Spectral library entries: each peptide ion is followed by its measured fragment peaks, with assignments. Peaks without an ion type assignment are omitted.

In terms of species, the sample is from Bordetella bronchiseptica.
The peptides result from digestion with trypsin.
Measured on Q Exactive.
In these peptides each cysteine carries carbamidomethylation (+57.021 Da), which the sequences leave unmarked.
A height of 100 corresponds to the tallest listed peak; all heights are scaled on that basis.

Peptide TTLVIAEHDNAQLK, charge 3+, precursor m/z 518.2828
101.071 11 imm. Q
110.072 23 imm. H
129.103 23 y(1)-18
130.087 100 y(1)-17
147.113 21 y(1)
157.134 6 IA-28 internal
175.108 47 a(2)
185.093 26 b(2)-18
185.129 6 IA internal
185.165 53 LV-28 internal
187.144 36 TL-28 internal
197.129 4 TL-18 internal
203.102 25 b(2)
213.160 35 LV internal
215.139 15 TL internal
253.093 6 HD internal
260.196 13 y(2)
267.108 6 EH internal
298.177 16 b(3)-18
573.335 10 y(5)
688.364 14 y(6)
825.420 13 y(7)
954.467 8 y(8)
1025.501 17 y(9)
1138.593 6 y(10)
Certainty: firm

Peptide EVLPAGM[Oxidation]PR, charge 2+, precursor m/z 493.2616
102.055 17 a(1)
112.087 14 imm. R-17
158.093 22 y(1)-17
175.119 69 y(1)
201.124 100 a(2)
211.108 15 b(2)-18
226.119 13 PAG internal
229.118 60 b(2)
255.145 10 y(2)-17
322.662 15 y(6)^2+
476.229 12 y(4)
483.267 16 y(5)-64
547.267 26 y(5)
580.321 75 y(6)-64
644.318 48 y(6)
Certainty: firm